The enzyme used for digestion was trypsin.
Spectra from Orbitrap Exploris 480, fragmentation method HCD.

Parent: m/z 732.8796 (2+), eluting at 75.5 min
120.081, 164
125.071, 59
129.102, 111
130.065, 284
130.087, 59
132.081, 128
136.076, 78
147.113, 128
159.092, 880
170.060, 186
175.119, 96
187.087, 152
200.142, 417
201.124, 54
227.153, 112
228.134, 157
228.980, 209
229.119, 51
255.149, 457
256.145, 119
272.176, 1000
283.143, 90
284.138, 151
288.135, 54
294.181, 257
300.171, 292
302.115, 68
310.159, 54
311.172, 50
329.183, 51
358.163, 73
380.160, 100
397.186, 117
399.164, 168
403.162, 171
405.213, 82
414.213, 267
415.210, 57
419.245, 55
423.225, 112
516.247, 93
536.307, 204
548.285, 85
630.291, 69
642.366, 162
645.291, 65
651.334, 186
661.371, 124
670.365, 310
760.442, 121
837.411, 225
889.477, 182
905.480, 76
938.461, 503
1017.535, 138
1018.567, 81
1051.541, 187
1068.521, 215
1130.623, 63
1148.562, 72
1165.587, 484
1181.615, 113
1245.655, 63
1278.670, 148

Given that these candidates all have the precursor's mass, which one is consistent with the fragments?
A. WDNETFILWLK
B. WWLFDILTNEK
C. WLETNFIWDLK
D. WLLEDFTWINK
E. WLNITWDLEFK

E = WLNITWDLEFK. Tally of matched b and y ions: 3 for A, 2 for B, 4 for C, 5 for D and 12 for E.

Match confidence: 99%
Peak identities: 120.08 [immonium F]; 129.10 [y1-H2O+]; 130.09 [y1-NH3+]; 147.11 [y1+]; 159.09 [immonium W]; 201.12 [int(DL-CO)]; 228.13 [int(LN)]; 229.12 [int(DL)]; 272.18 [a2+]; 288.14 [int(TW)]; 294.18 [y2+]; 300.17 [b2+]; 302.12 [int(WD)]; 311.17 [int(NIT-H2O)]; 329.18 [int(NIT)]; 358.16 [int(DLE)]; 397.19 [b3-NH3+]; 403.16 [int(TWD)]; 405.21 [y3-H2O+]; 414.21 [b3+]; 423.23 [y3+]; 516.25 [int(ITWD)]; 536.31 [y4+]; 651.33 [y5+]; 837.41 [y6+]; 938.46 [y7+]; 1051.54 [y8+]; 1148.56 [y9-NH3+]; 1165.59 [y9+]; 1278.67 [y10+]